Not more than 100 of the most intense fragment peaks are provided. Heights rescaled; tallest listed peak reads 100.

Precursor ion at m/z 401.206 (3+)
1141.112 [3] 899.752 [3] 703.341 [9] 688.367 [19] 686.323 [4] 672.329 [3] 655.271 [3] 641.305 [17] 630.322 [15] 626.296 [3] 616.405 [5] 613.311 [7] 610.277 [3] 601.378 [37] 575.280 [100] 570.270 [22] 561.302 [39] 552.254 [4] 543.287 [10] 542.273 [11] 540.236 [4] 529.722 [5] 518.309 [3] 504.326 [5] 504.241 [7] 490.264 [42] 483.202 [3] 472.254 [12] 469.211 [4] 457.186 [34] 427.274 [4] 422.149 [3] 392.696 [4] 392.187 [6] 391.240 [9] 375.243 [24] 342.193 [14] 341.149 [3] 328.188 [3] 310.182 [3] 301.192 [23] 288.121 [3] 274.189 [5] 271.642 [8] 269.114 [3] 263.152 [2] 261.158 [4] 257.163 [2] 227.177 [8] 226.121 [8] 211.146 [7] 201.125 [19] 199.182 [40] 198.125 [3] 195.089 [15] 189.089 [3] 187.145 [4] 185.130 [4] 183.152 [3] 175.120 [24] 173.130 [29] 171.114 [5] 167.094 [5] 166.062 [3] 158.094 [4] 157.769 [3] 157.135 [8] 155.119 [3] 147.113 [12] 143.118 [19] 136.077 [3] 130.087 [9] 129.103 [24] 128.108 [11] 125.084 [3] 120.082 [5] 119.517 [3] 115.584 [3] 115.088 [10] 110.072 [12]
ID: GHFDLAADTVR - very high, 99%
Modifications: none | Formula: C52H80N16O17 | Monoisotopic mass: 1200.5887 Da | Matched intensity: 32% | Bonds covered: 7 of 10 | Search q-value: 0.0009 | Precursor neutral mass: 1200.596 Da
Ions assigned: {"175.120": "y1", "274.189": "y2", "490.264": "y4", "561.302": "y5", "195.089": "b2", "457.186": "b4", "570.270": "b5", "641.305": "b6", "158.094": "y1-NH3", "257.163": "y2-NH3", "472.254": "y4-H2O", "543.287": "y5-H2O", "552.254": "b5-H2O", "167.094": "a2", "542.273": "a5", "613.311": "a6", "288.121": "int. ADT", "110.072": "imm(H)", "120.082": "imm(F)"}

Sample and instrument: Experimental condition: material: cells; genotype: wild type; treatment: electron donor: methanol; dose: 20 mM; medium: sulfate basal medium with cobalt and vitamin B12; time: mid-exponential phase. Digest: trypsin. Acquired on Orbitrap Exploris 480 with HCD.